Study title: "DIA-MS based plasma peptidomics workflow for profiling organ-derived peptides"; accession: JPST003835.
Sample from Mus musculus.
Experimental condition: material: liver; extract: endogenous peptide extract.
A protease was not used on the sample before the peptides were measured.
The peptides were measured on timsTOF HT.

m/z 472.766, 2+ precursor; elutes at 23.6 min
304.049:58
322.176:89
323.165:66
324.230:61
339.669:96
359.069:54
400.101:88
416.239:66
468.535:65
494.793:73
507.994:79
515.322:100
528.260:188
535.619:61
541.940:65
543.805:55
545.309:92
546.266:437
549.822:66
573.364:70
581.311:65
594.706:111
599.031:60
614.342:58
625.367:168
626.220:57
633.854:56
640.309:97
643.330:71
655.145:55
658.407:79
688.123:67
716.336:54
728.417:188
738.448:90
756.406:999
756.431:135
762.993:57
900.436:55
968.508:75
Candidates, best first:
- TGQKMPLIG: 0.98
Elemental formula: C41H73N11O12S
Monoisotopic mass: 943.5161 Da
Matched intensity: 45%
Backbone bonds with an ion: 4 of 8
Measured neutral mass: 943.517 Da
Order taken from the database: T1-Q3, K4-M5, I8-G9
Assignments: 756.41 b7; 546.27 b5; 528.26 b5-H2O; 728.42 a7; 658.41 y6; 643.33 b6; 324.23 int(PLI)